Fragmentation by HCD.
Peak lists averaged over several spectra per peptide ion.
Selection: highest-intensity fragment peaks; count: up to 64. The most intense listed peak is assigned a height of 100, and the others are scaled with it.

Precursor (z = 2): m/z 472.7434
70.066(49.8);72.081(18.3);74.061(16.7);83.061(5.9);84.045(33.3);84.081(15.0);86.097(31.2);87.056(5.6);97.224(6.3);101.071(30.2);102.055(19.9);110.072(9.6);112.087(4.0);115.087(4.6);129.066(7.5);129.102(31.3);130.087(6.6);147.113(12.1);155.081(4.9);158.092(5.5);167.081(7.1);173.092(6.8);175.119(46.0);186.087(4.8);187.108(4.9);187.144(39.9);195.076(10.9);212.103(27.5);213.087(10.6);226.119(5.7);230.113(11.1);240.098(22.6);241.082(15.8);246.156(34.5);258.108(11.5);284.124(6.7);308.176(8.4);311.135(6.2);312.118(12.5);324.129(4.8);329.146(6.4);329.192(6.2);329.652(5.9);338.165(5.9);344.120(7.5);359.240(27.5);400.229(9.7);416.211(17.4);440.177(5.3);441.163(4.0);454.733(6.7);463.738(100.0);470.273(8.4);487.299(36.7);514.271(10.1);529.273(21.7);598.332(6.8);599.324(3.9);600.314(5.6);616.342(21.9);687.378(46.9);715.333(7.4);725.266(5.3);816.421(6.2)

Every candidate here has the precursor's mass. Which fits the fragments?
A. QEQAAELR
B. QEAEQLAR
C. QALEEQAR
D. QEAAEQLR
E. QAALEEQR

Answer: B, QEAEQLAR. b and y ions matched: 4 for A, 9 for B, 3 for C, 6 for D and 2 for E.

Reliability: 99%
Ions assigned: imm. E-H2O (84.045), imm. L/I (86.097), a1 (101.071), imm. E (102.055), imm. R-NH3 (112.087), y1-NH3 (158.092), y1 (175.119), a2 (230.113), b2-H2O (240.098), b2-NH3 (241.082), y2 (246.156), b2 (258.108), b3-H2O (311.135), b3-NH3 (312.118), b3 (329.146), y3 (359.240), b4-H2O (440.177), b4-NH3 (441.163), precursor-H2O²⁺ (463.738), y4-NH3 (470.273), y4 (487.299), y5-H2O (598.332), y5 (616.342), y6 (687.378), y7 (816.421)